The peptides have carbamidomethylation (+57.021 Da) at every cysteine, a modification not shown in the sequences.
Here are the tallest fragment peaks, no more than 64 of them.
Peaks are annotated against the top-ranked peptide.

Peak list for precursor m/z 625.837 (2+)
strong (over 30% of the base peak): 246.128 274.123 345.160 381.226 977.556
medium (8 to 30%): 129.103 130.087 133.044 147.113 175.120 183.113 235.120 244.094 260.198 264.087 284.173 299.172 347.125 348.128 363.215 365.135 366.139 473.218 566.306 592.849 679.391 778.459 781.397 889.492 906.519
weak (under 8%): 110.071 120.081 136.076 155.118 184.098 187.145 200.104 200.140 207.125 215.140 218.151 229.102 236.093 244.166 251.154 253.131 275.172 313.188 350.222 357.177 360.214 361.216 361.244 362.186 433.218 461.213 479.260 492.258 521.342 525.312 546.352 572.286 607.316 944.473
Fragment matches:
| m/z | ion |
|---|---|
| 246.128 | a2 |
| 381.226 | y3 |
| 274.123 | b2 |
| 977.556 | y9 |
| 345.160 | b3 |
| 679.391 | y6 |
| 778.459 | y7 |
| 129.103 | y1-H2O |
| 235.120 | int(PH) |
| 147.113 | y1 |
| 566.306 | y5 |
| 363.215 | y3-H2O |
| 889.492 | y8-NH3 |
| 130.087 | y1-NH3 |
| 299.172 | int(AQV) |
| 473.218 | b4 |
| 284.173 | y2 |
| 906.519 | y8 |
| 133.044 | a1 |
| 200.104 | int(AQ) |
| 110.071 | Imm-H |
| 207.125 | int(PH-CO) |
| 492.258 | y4-NH3 |
| 572.286 | b5 |
| 313.188 | int(LAQ) |
Possible identities:
#1 CLAQVLGQPHK (prob. 99%)
Modified residues: only the fixed ones; Elemental formula: C54H91N17O15S; Calculated monoisotopic mass: 1249.6601 Da; Protein match: Glucose-6-phosphatase catalytic subunit 1 (G6PC1, P35575); Protein positions: 344-354; Species: Homo sapiens; Neutral mass: 1249.659 Da; Residues whose order the peaks leave open: C1-L2, G7-Q8

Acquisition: The origin of the sample is Homo sapiens. Recorded for this sample: clinical group: histologically normal; time: adult; material: liver; extract: SDS-PAGE gel protein fractionation; method: gel fractionation, LTQ Orbitrap Elite; fraction: 02. Tandem mass spectra were obtained by HCD.